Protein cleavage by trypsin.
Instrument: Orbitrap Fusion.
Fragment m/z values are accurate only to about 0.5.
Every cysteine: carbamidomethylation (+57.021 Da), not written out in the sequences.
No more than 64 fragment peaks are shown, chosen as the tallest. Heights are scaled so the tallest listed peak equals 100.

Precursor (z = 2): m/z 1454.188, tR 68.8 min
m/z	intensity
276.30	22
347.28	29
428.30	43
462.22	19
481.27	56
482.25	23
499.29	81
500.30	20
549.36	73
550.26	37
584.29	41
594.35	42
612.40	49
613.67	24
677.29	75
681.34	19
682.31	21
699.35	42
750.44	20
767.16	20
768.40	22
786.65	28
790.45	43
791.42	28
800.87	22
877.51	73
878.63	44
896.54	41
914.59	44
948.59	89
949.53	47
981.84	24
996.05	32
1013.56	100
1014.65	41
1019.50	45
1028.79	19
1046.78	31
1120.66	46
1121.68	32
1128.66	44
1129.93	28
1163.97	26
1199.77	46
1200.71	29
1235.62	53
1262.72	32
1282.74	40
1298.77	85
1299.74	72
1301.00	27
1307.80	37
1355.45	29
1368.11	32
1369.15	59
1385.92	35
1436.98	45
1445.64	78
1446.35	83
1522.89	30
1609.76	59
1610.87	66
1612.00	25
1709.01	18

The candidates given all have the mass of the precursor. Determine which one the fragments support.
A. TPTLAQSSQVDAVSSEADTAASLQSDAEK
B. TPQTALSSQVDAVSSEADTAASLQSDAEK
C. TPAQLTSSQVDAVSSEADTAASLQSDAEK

B, namely TPQTALSSQVDAVSSEADTAASLQSDAEK.

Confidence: confident
Fragment assignments:
276.30  y2
347.28  y3
462.22  y4
549.36  y5
677.29  y6
790.45  y7
877.51  y8
948.59  y9
1019.50  y10
1120.66  y11
1235.62  y12
1522.89  y15
1609.76  y16
1709.01  y17
1355.45  y27(2+)
428.30  b4
499.29  b5
612.40  b6
699.35  b7
786.65  b8
914.59  b9
1013.56  b10
1128.66  b11
1199.77  b12
1298.77  b13
481.27  b5-H2O
594.35  b6-H2O
681.34  b7-H2O
682.31  b7-NH3
768.40  b8-H2O
896.54  b9-H2O
1445.64  prec-H2O(2+)
500.30  b5 iso1
791.42  y7 iso1
878.63  y8 iso1
949.53  y9 iso1
1014.65  b10 iso1
1121.68  y11 iso1
1200.71  b12 iso1
1299.74  b13 iso1
1610.87  y16 iso1